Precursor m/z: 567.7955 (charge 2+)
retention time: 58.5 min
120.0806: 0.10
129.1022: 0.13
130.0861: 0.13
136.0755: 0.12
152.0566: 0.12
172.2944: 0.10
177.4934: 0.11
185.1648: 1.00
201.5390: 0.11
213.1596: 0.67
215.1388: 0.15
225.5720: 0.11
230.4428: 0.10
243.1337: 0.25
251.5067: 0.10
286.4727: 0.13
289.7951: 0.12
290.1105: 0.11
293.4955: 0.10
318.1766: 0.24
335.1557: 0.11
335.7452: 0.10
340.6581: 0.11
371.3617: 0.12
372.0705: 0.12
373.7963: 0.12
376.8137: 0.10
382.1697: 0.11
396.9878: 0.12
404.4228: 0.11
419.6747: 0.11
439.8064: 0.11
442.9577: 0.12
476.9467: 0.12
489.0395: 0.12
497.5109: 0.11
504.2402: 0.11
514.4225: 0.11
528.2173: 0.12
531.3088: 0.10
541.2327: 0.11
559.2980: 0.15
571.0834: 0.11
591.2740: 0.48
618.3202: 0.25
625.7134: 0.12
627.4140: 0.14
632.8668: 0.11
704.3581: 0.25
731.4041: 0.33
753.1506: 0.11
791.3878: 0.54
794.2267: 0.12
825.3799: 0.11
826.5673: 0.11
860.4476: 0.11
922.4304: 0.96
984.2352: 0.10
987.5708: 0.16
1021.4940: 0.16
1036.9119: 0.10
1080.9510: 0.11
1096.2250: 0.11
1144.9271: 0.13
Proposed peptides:
* LVMSISADGNK: high, 99%
Calculated monoisotopic mass: 1133.5751 Da | Precursor error: +1.2 ppm | Matched intensity: 42% | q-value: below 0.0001 | From protein: methionine--tRNA ligase (CHLRE_02g087950v5, A0A2K3E124) | Position in protein: 645-655 | Precursor neutral mass: 1133.576 Da | Residues whose order the peaks leave open: A7-D8, G9-K11
Annotation:
ion	m/z
y3	318.1766
y5	504.2402
y6	591.2740
y7	704.3581
y8	791.3878
y9	922.4304
y10	1021.4940
b2	213.1596
y1-H2O	129.1022
y1-NH3	130.0861
a2	185.1648

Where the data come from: Source organism: Chlamydomonas reinhardtii. Recorded for this sample: material: soluble secretome of mating gametes; extract: SDS-PAGE gel slice, tryptic digest. Proteins were subjected to digestion with trypsin. MS used: Orbitrap Fusion.